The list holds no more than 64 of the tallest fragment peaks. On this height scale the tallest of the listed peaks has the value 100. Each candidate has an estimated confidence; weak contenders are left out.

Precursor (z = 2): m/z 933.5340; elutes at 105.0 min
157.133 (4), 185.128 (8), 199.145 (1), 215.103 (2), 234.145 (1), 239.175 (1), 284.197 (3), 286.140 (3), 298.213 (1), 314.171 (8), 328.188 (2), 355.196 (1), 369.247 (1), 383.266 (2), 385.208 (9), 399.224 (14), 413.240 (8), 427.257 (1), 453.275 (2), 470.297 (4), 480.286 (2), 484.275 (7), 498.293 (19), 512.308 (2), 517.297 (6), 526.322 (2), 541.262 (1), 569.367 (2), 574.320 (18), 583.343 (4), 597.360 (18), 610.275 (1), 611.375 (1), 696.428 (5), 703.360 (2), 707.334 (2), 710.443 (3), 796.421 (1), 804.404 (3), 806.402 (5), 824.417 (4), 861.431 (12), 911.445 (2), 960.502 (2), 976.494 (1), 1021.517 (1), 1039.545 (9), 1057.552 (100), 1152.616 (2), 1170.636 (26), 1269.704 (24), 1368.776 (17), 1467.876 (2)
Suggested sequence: AIVDVVVIPVGTEGPSVSK
Confidence in the match: confident
Monoisotopic mass: 1865.0510 Da
Share of listed intensity explained: 85%
Taxon: Staphylococcus aureus
Measured neutral mass: 1865.053 Da
Residues whose order the peaks leave open: A1-I2, P15-V17, S18-K19
Fragment annotation: y2 (234.145), y5 (517.297), y6 (574.320), y7 (703.360), y8 (804.404), y9 (861.431), y10 (960.502), y11 (1057.552), y12 (1170.636), y13 (1269.704), y14 (1368.776), b2 (185.128), b3 (284.197), b4 (399.224), b5 (498.293), b6 (597.360), b7 (696.428), y11-H2O (1039.545), y12-H2O (1152.616), b5-H2O (480.286), a2 (157.133), a5 (470.297), a6 (569.367), int. VV (199.145), int. VD (215.103), int. VVV (298.213), int. VDV (314.171), int. IVD (328.188), int. PVGT (355.196), int. VDVV (413.240), int. IVDV (427.257), int. PVGTEG (541.262)

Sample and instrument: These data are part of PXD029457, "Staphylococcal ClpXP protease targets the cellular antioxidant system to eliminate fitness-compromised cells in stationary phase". The sample derives from Staphylococcus aureus. Protein cleavage by trypsin. Data acquired on Orbitrap Fusion Lumos.